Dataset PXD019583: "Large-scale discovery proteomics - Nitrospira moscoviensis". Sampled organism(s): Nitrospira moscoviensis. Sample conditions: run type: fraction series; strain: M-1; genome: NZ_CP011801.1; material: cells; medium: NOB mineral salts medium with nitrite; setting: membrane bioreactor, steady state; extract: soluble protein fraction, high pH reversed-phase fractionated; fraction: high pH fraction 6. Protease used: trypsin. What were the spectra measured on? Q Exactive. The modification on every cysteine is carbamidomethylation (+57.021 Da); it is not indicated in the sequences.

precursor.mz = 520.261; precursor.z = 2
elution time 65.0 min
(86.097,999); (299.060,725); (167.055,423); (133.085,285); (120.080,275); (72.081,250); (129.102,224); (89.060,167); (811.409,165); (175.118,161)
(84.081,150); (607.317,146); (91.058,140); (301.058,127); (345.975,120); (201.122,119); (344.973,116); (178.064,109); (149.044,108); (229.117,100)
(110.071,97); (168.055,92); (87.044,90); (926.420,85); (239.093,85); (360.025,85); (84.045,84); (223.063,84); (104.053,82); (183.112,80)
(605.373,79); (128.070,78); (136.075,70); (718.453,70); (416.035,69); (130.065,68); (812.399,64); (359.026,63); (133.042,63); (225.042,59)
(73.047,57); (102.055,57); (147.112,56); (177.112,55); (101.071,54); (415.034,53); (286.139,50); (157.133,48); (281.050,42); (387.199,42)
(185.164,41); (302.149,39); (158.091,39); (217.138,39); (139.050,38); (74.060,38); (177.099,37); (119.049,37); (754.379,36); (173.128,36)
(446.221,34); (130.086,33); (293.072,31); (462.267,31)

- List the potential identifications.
  LDGFGEVFR
Posterior probability: 99%

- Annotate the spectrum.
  {"V immonium": 72.081, "E-H2O immonium": 84.045, "L/I immonium": 86.097, "E immonium": 102.055, "F immonium": 120.080, "y1-NH3": 158.091, "y1": 175.118, "a2": 201.122, "b2": 229.117, "b3": 286.139, "y5": 607.317, "y6": 754.379, "y7": 811.409}

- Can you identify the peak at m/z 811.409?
  m/z 811.409 = y7; the last 7 residues (GFGEVFR), charge 1+.